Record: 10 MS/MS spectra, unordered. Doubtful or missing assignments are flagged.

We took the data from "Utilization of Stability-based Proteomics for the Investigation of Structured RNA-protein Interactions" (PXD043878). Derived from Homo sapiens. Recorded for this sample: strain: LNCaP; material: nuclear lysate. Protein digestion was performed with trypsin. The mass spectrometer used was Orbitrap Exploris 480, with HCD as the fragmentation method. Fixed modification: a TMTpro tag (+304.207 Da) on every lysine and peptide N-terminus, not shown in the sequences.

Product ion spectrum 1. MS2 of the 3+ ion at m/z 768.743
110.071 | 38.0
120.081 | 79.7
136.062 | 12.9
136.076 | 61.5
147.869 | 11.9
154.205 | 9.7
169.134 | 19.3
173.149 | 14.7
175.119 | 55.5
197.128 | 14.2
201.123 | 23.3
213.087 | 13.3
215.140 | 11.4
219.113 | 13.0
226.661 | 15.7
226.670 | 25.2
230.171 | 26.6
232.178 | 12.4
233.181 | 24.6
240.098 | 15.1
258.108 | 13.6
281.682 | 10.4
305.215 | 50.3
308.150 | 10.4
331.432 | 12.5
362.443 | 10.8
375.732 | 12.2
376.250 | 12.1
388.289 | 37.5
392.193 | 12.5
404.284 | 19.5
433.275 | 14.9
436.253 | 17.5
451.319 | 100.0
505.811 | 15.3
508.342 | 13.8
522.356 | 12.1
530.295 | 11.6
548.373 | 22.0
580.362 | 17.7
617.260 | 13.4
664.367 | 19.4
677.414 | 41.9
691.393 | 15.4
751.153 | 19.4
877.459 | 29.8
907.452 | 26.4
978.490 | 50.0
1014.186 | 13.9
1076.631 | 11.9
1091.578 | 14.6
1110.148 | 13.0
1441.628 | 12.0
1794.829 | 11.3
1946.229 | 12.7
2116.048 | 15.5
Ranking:
* MIDAGDALIYMEPEK (prob. 0.99)
Modifications: only the fixed ones; Calculated mass: 2303.2038 Da
Peaks accounted for:
136.076  imm Y
281.682  y2-H2O^2
305.215  cleaved tag
436.253  b1
451.319  y1
580.362  y2
664.367  b3
677.414  y3
907.452  b6
978.490  b7
1091.578  b8

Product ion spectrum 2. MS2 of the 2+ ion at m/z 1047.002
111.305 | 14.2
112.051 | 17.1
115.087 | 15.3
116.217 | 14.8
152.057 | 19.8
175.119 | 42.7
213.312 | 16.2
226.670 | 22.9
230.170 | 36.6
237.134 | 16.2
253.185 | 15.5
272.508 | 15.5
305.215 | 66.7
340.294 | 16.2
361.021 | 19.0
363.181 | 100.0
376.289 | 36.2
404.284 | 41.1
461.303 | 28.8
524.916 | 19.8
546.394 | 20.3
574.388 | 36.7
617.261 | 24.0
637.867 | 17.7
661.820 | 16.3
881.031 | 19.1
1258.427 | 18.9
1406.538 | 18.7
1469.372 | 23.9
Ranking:
* VGLIGSCTNSSYEDMGR (prob. 0.90)
Modifications: only the fixed ones; Calculated mass: 2091.9890 Da
Peaks accounted for:
175.119  y1
305.215  cleaved tag
363.181  y3
376.289  a1
404.284  b1
461.303  b2
546.394  a3
574.388  b3
1406.538  y13

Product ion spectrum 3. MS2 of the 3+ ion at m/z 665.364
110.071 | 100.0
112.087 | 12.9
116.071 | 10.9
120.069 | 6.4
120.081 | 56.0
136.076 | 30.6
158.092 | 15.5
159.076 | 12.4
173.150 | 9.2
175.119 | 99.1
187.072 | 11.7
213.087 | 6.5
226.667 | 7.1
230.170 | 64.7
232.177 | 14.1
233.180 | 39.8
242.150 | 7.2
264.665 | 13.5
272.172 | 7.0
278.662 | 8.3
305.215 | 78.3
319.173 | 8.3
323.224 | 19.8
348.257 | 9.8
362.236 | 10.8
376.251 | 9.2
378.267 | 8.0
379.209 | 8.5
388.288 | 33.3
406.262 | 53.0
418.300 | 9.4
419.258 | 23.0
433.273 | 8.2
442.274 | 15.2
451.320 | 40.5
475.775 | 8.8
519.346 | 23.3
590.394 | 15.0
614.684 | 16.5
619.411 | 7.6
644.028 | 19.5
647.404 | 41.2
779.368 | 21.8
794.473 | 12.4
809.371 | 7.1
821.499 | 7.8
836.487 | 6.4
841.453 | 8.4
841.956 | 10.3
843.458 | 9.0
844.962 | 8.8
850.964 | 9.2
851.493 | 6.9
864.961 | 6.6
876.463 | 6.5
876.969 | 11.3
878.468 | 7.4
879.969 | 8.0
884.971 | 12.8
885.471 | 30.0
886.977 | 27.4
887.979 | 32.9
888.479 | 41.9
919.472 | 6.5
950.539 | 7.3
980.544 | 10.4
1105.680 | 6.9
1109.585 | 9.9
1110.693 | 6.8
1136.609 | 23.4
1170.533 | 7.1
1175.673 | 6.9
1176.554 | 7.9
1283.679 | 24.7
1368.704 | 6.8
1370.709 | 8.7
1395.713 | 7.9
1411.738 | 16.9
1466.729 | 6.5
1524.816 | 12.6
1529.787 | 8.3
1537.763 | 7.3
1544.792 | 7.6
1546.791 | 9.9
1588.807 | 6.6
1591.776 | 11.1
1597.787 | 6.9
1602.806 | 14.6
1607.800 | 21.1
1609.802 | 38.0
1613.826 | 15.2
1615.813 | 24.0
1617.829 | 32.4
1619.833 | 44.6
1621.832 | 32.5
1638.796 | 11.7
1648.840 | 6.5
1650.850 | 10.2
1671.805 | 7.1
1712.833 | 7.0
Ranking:
* TIQFGEEM(ox)MKR (prob. 0.60)
* TIQFGEEMM(ox)KR (prob. 0.35)
Same sequence; the site is what is uncertain.
Peaks accounted for (best match):
112.087  imm R-NH3
120.081  imm F
158.092  y1-NH3
175.119  y1
305.215  cleaved tag
378.267  a1
406.262  b1
519.346  b2
590.394  y2-NH3
619.411  a3
644.028  p-CH4SO^3
647.404  b3
794.473  b4
821.499  y4-CH4SO
851.493  b5
950.539  y5-CH4SO
980.544  b6
1109.585  b7
1136.609  y7-CH4SO
1283.679  y8-CH4SO
1411.738  y9-CH4SO
1524.816  y10-CH4SO
1588.807  y10

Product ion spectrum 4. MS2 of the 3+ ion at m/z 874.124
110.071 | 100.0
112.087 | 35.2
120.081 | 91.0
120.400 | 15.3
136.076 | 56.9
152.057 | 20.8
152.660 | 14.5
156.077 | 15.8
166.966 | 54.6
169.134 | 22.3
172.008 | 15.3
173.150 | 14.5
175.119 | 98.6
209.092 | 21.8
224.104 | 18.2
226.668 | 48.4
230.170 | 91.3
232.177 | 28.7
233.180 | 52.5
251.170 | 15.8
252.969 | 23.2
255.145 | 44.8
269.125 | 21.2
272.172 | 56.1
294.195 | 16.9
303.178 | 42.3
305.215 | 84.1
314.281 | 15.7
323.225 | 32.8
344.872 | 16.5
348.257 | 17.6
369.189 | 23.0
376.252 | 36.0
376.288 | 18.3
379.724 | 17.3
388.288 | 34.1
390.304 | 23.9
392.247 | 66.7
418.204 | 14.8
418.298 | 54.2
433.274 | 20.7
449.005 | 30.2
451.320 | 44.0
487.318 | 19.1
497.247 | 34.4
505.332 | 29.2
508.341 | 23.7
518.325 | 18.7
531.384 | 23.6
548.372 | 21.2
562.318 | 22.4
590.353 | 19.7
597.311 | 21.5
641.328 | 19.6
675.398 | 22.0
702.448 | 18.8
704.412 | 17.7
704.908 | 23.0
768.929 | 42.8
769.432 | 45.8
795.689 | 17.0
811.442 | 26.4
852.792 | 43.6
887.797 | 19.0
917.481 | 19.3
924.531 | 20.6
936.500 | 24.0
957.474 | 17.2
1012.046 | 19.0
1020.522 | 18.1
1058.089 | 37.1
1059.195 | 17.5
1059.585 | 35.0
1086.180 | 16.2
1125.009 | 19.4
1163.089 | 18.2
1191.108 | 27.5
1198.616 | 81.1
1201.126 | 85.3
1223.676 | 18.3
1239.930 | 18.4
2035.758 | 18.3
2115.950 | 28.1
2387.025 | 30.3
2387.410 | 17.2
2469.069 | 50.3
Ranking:
* AGELTEDEVERVITIM(ox)QNPR (prob. 0.90)
Modifications: oxidation on M16; Calculated mass: 2619.3499 Da
Peaks accounted for:
112.087  imm R-NH3
175.119  y1
255.145  y2-NH3
272.172  y2
305.215  cleaved tag
348.257  a1
369.189  y3-NH3
376.252  b1
433.274  b2
497.247  y4-NH3
562.318  b3
597.311  y5-CH4SO
675.398  b4
811.442  y7-CH4SO
852.792  p-CH4SO^3
924.531  y8-CH4SO
1020.522  b7

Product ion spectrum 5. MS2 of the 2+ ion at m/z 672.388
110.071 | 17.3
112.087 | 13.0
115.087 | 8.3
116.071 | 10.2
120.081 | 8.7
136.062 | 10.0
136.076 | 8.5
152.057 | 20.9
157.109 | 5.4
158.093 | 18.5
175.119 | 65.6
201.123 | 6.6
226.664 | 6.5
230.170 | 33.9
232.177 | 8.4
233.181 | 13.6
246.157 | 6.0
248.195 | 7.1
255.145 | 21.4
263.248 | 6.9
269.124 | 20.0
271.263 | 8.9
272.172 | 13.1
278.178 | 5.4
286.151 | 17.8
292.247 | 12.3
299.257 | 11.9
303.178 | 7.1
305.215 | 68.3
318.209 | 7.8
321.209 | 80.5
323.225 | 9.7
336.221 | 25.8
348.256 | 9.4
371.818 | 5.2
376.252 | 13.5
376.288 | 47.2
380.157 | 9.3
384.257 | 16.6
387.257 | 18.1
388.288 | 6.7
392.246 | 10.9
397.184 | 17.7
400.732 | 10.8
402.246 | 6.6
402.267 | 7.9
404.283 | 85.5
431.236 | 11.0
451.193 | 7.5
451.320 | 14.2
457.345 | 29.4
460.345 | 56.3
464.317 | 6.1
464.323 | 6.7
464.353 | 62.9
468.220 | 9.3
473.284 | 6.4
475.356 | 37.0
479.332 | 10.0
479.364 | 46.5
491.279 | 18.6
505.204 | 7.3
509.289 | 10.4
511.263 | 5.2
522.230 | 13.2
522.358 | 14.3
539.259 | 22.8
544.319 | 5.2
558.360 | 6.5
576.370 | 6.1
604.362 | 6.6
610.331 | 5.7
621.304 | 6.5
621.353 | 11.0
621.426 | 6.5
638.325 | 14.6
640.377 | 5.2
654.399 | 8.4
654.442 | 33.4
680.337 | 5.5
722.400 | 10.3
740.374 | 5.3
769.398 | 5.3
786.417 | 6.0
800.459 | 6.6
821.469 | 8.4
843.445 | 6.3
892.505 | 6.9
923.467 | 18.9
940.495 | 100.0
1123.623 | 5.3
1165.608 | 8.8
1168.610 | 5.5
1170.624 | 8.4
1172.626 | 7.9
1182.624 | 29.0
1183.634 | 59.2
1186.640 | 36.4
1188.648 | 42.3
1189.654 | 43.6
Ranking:
* VPGNQAAVQR (prob. 0.99)
Modifications: only the fixed ones; Calculated mass: 1342.7642 Da
Peaks accounted for:
112.087  imm R-NH3
157.109  y1-H2O
158.093  y1-NH3
175.119  y1
269.124  PGN internal
286.151  y2-NH3
303.178  y2
305.215  cleaved tag
376.288  a1
397.184  PGNQ internal
402.246  y3
404.283  b1
468.220  PGNQA internal
473.284  y4
539.259  PGNQAA internal
544.319  y5
558.360  b3
769.398  y7-NH3
786.417  y7
800.459  b5
843.445  y8
923.467  y9-NH3
940.495  y9

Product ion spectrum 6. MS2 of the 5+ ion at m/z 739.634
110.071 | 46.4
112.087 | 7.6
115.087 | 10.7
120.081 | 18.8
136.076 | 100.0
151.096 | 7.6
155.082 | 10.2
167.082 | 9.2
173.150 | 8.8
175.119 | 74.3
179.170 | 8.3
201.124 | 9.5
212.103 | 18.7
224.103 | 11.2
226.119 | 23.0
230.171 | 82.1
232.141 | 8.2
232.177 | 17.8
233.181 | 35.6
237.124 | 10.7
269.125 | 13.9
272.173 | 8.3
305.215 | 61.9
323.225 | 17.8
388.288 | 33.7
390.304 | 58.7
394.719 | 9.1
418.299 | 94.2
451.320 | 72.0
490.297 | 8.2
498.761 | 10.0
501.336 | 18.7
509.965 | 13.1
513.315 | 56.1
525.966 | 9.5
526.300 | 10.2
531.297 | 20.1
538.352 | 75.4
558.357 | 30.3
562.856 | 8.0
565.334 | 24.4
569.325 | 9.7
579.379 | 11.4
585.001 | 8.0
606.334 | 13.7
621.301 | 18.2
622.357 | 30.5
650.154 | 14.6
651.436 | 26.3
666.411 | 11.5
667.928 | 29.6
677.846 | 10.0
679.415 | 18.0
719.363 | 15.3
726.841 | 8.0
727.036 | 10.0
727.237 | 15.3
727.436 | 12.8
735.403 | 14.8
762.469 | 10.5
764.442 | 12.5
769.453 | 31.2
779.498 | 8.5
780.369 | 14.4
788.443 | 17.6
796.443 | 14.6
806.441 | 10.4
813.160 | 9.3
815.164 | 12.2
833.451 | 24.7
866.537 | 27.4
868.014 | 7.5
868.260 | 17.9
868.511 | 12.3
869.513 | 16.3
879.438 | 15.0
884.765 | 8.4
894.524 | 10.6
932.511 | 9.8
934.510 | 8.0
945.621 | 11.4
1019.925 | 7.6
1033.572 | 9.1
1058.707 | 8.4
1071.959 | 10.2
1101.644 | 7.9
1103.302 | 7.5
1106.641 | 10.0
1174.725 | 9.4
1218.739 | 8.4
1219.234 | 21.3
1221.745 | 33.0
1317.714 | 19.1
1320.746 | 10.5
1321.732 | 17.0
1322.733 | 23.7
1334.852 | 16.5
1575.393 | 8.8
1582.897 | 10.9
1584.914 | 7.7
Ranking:
* IM(ox)GPNYTPGKKEDLYLKPIQR (prob. 0.99)
Modifications: oxidation on M2; Calculated mass: 3693.1434 Da
Peaks accounted for:
112.087  imm R-NH3
136.076  imm Y
175.119  y1
269.125  GPN internal
305.215  cleaved tag
390.304  a1
418.299  b1
501.336  b2-CH4SO
513.315  y4
558.357  b3-CH4SO
565.334  b2
622.357  b3
667.928  y8^2
726.841  p-CH4SO^5
727.036  p-CH4SO^5+i
727.237  p-CH4SO^5+2i
727.436  p-CH4SO^5+3i
769.453  b5-CH4SO
833.451  b5
866.537  y14^3
932.511  b6-CH4SO
945.621  y5
1058.707  y6
1334.852  y8

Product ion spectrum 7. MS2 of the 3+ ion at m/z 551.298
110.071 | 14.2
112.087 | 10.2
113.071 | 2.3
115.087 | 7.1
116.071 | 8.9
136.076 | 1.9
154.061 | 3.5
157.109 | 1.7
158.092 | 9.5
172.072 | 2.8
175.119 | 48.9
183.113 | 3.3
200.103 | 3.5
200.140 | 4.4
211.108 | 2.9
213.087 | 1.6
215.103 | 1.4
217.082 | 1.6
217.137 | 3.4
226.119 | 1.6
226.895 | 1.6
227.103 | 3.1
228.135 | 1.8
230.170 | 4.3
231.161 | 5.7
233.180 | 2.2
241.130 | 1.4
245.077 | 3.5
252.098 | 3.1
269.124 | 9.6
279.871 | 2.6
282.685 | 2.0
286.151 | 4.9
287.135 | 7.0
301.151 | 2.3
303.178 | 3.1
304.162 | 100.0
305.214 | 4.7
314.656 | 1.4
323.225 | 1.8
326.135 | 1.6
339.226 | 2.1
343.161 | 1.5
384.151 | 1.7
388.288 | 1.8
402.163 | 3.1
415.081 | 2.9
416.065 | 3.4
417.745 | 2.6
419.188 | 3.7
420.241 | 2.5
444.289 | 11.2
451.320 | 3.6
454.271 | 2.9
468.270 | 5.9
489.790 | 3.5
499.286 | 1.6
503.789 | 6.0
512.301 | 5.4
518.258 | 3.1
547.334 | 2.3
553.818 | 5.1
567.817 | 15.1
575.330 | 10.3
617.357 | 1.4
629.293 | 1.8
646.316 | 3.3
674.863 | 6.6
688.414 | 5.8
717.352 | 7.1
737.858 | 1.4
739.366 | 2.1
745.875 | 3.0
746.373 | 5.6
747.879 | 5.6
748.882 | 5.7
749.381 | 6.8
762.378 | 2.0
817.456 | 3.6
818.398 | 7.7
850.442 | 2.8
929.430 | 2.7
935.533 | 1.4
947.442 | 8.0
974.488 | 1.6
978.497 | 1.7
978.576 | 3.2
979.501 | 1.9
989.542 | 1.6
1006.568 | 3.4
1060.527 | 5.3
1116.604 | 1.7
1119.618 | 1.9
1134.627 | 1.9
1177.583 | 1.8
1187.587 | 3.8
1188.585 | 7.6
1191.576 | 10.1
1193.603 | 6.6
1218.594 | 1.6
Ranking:
* RMIETAQVDER (prob. 0.99)
Modifications: only the fixed ones; Calculated mass: 1650.8684 Da
Peaks accounted for:
112.087  imm R-NH3
157.109  y1-H2O
158.092  y1-NH3
175.119  y1
200.103  AQ internal
200.140  QV-CO internal
215.103  VD internal
217.082  DE-CO internal
228.135  QV internal
231.161  b1^2
245.077  DE internal
286.151  y2-H2O
287.135  y2-NH3
301.151  TAQ internal
304.162  y2
305.214  cleaved tag
314.656  y5-H2O^2
343.161  QVD internal
402.163  y3-NH3
417.745  b4^2
419.188  y3
468.270  b5^2
503.789  b6^2
518.258  y4
567.817  b7^2
575.330  b2-NH3
617.357  b8^2
629.293  y5-NH3
646.316  y5
674.863  b9^2
688.414  b3-NH3
717.352  y6
817.456  b4-NH3
818.398  y7
929.430  y8-H2O
935.533  b5
947.442  y8
978.576  a6
989.542  b6-NH3
1006.568  b6
1060.527  y9
1134.627  b7
1191.576  y10

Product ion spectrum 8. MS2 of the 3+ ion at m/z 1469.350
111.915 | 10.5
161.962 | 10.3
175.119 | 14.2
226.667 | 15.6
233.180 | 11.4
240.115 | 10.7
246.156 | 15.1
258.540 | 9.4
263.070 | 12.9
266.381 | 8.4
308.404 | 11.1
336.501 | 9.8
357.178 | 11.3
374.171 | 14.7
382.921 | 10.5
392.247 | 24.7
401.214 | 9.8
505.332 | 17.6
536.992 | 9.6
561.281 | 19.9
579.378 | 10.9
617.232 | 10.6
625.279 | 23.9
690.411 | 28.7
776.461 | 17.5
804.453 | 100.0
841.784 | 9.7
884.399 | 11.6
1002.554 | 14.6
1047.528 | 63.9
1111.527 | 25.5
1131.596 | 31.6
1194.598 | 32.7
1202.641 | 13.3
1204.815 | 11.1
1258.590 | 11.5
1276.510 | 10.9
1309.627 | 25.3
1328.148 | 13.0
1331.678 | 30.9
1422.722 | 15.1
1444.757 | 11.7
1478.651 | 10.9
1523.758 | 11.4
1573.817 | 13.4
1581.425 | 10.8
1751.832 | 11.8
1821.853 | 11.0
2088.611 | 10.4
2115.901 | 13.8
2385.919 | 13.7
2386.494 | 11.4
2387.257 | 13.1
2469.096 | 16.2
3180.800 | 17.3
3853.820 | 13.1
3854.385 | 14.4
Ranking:
* SLGQNPTEAELQDM(ox)INEVDADGNGTIDFPEFLTMM(ox)AR (prob. 0.50)
* SLGQNPTEAELQDM(ox)INEVDADGNGTIDFPEFLTM(ox)MAR (prob. 0.40)
Same sequence; the site is what is uncertain.
Peaks accounted for (best match):
175.119  y1
246.156  y2
357.178  LQD internal
374.171  FPE internal
392.247  b1
505.332  b2
561.281  y5-CH4SO
625.279  y5
690.411  b4
776.461  a5
804.453  b5
1002.554  b7
1047.528  y9-CH4SO
1111.527  y9
1131.596  b8
1194.598  y10-CH4SO
1202.641  b9
1258.590  y10
1309.627  y11-CH4SO
1331.678  b10
1444.757  b11
1523.758  y13-CH4SO
1751.832  y16-CH4SO

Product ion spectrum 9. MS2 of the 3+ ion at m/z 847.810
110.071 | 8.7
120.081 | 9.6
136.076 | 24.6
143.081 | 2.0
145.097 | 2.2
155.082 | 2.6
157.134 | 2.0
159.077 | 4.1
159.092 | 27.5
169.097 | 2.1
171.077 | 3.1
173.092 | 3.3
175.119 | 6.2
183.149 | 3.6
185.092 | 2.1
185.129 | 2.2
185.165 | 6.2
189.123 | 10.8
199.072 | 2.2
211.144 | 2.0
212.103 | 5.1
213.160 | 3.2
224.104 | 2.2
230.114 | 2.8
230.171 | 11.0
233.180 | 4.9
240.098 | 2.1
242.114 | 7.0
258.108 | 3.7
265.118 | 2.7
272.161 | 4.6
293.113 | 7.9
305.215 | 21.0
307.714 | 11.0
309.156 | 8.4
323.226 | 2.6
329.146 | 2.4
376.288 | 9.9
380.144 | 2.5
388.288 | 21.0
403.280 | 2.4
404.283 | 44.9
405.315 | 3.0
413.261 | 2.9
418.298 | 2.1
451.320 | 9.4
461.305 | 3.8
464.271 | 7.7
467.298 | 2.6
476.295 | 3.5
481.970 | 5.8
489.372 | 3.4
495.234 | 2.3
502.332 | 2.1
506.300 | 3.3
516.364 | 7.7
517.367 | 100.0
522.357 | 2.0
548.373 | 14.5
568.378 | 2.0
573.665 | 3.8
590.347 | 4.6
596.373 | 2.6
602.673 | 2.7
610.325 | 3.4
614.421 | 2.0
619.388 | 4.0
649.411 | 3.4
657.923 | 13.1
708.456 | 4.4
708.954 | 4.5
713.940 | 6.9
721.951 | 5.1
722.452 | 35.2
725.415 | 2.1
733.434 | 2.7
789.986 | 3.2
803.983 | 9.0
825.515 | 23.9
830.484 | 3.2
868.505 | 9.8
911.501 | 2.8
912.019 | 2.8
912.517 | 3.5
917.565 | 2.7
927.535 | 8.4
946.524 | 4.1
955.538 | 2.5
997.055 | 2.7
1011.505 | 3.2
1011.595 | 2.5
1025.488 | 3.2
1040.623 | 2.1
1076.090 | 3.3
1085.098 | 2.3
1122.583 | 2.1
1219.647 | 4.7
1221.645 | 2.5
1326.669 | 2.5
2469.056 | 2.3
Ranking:
* VLPPNWKYESSTASALVA (prob. 0.99)
Modifications: only the fixed ones; Calculated mass: 2540.4136 Da
Peaks accounted for:
136.076  imm Y
145.097  TA-CO internal
155.082  TA-H2O internal
157.134  AL-CO internal
159.077  AS internal
159.092  imm W
173.092  TA internal
183.149  LP-CO internal
185.129  AL internal
185.165  LV-CO internal
189.123  y2
211.144  LP internal
212.103  PN internal
213.160  LV internal
230.114  ASA internal
265.118  YE-CO internal
272.161  SAL internal
293.113  YE internal
305.215  cleaved tag
309.156  PPN internal
376.288  a1
380.144  YES internal
404.283  b1
489.372  a2
495.234  PPNW internal
517.367  b2
568.378  KY-CO internal
596.373  KY internal
614.421  b3
619.388  WK internal
713.940  b7-NH3^2
722.452  b7^2
725.415  KYE internal
733.434  NWK internal
803.983  b8^2
825.515  b5
830.484  PNWK internal
868.505  b9^2
912.019  b10^2
912.517  b10^2+i
927.535  PPNWK internal
946.524  b11-H2O^2
955.538  b11^2
997.055  b12-H2O^2
1011.595  b6
1076.090  b14-H2O^2
1085.098  b14^2
1122.583  PNWKYE internal

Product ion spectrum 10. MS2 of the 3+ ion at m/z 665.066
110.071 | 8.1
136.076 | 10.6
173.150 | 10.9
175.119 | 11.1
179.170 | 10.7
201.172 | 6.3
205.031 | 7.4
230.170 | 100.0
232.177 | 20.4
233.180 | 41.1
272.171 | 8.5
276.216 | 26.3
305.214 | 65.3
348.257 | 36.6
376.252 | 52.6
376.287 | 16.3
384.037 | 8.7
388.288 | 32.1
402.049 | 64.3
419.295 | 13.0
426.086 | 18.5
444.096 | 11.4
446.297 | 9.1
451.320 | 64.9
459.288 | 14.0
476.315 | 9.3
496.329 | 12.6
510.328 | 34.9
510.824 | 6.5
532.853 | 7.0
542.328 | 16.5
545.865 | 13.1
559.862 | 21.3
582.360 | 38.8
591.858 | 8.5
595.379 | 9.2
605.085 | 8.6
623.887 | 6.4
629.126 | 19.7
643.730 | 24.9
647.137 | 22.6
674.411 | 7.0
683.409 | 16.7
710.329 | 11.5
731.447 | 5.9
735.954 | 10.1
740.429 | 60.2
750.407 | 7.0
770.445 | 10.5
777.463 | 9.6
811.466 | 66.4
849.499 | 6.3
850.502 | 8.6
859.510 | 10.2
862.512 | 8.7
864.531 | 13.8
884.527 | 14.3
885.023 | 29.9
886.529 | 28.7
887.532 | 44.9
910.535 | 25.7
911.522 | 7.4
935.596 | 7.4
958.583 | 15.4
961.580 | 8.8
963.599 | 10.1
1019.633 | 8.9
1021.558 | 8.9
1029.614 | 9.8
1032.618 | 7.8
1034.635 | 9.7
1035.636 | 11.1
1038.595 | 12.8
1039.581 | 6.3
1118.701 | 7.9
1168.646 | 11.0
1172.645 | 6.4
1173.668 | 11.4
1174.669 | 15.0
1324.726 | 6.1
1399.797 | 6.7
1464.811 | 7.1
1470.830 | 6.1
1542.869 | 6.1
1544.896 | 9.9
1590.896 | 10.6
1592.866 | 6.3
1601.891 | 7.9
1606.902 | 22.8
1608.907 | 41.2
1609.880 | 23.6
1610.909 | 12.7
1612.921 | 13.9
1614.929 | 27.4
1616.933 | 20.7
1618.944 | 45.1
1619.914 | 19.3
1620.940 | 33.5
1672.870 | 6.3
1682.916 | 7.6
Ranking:
* AM(ox)KQVAGTMK (prob. 0.99)
Modifications: oxidation on M2; Calculated mass: 1992.1682 Da
Peaks accounted for:
305.214  cleaved tag
348.257  a1
376.252  b1
451.320  y1
459.288  b2-CH4SO
542.328  b4^2
582.360  y2
591.858  b5^2
643.730  p-CH4SO^3
683.409  y3
735.954  y8^2
740.429  y4
811.466  y5
910.535  y6
1021.558  y7-NH3
1038.595  y7
1542.869  b9